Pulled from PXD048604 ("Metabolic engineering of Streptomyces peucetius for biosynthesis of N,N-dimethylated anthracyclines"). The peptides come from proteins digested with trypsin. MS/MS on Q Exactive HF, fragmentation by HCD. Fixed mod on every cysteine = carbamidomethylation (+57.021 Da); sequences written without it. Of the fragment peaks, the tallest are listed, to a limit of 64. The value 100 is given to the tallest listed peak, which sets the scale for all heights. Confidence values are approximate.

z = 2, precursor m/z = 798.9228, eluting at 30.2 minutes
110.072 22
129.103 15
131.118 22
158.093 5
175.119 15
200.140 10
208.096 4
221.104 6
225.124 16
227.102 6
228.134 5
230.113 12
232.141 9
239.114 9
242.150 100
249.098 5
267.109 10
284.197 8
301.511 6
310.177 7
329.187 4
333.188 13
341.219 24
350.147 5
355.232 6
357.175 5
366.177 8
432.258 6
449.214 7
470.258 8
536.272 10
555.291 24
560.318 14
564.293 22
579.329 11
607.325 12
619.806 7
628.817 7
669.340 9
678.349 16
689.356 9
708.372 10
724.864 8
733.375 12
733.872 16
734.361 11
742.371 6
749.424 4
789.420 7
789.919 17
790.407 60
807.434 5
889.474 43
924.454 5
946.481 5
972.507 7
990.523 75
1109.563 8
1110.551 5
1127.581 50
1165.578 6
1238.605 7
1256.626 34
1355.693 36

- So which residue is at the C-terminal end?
  R (arginine).

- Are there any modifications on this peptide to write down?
  No, there is none to report.

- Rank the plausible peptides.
  #1 IQVEHTVTEQVTGR	99%

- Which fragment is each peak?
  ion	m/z
imm(H)	110.072
y(1)-NH3	158.093
y(1)	175.119
int QV-CO	200.140
int HT-H2O	221.104
b(2)-NH3	225.124
int QV	228.134
y(2)	232.141
int HT	239.114
b(2)	242.150
int EH-H2O	249.098
int EH	267.109
y(3)	333.188
b(3)	341.219
int QVE	357.175
int VEH	366.177
y(4)	432.258
b(4)	470.258
y(10)-H2O(2+)	555.291
y(5)	560.318
y(10)(2+)	564.293
a(5)	579.329
b(5)	607.325
y(11)-H2O(2+)	619.806
y(11)(2+)	628.817
y(12)-H2O(2+)	669.340
y(12)(2+)	678.349
y(6)	689.356
b(6)	708.372
y(13)-H2O(2+)	733.375
y(13)-NH3(2+)	733.872
y(13)(2+)	742.371
b(7)-H2O	789.420
precursor-H2O(2+)	789.919
y(7)	790.407
b(7)	807.434
y(8)	889.474
y(9)-H2O	972.507
y(9)	990.523
y(10)-H2O	1109.563
y(10)-NH3	1110.551
y(10)	1127.581
b(10)	1165.578
y(11)-H2O	1238.605
y(11)	1256.626
y(12)	1355.693

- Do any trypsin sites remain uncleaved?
  There are none.